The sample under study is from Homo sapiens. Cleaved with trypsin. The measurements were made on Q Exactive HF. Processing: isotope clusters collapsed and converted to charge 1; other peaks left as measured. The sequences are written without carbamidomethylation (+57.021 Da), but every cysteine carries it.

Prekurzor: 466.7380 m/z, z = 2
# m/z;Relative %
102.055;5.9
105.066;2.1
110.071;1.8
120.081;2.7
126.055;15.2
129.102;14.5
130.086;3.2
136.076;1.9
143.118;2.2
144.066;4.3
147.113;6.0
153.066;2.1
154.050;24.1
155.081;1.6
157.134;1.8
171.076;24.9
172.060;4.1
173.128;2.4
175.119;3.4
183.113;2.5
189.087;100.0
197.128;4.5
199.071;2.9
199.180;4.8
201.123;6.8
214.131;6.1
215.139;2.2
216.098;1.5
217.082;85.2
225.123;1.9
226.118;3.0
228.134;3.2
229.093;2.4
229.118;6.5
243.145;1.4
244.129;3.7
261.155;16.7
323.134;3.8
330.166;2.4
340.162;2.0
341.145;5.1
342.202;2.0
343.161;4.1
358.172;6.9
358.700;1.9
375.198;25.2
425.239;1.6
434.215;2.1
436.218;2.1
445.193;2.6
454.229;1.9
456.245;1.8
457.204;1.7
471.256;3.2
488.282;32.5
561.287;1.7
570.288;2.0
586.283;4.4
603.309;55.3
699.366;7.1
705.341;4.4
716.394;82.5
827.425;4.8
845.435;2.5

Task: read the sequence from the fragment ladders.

A precursor at m/z 466.7380 with charge 2+ means a neutral mass of 931.461 Da.

From a start of water plus a proton (19.018), the y ions read from the C-terminal end:
y1 147.113: +128.095 = K
y2 261.155: +114.042 = N
y3 375.198: +114.043 = N
y4 488.282: +113.084 = L/I
y5 603.309: +115.027 = D
y6 716.394: +113.085 = L/I
y7 845.435: +129.041 = a gap consistent with E
Remaining mass between the last y ion and MH+: 87.03 = S

b ions in order from the N-terminus, measured from a proton (1.007):
b2 217.082: +216.075 = a gap, perhaps D + T, or E + S
b3 330.166: +113.084 = L/I
b4 445.193: +115.027 = D

These singly charged ions give only part of the sequence: S[129.041]LDLNNK. Leu and Ile weigh the same, so both are written L.

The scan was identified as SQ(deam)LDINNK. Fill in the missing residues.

The gap of 129.041 is Q(deam), calculated 129.043.
Whole peptide: calculated 931.461 Da, measured 931.461.

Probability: 99%
Peak identities: 189.087 = a2+, 217.082 = b2+, 716.394 = y6+, 603.309 = y5+, 488.282 = y4+, 375.198 = y3+, 261.155 = y2+, 129.102 = y1-H2O+, 699.366 = y6-NH3+, 358.172 = y3-NH3+, 201.123 = LD-CO internal, 229.118 = LD internal, 147.113 = y1+, 827.425 = y7-H2O+, 586.283 = y5-NH3+, 343.161 = DIN internal, 244.129 = y2-NH3+, 471.256 = y4-NH3+, 130.086 = y1-NH3+, 228.134 = IN internal, 199.071 = b2-H2O+, 445.193 = b4+, 845.435 = y7+, 229.093 = NN internal, 330.166 = b3+, 342.202 = LDI internal, 358.700 = y6++, 456.245 = LDIN internal, 457.204 = DINN internal, 243.145 = y2-H2O+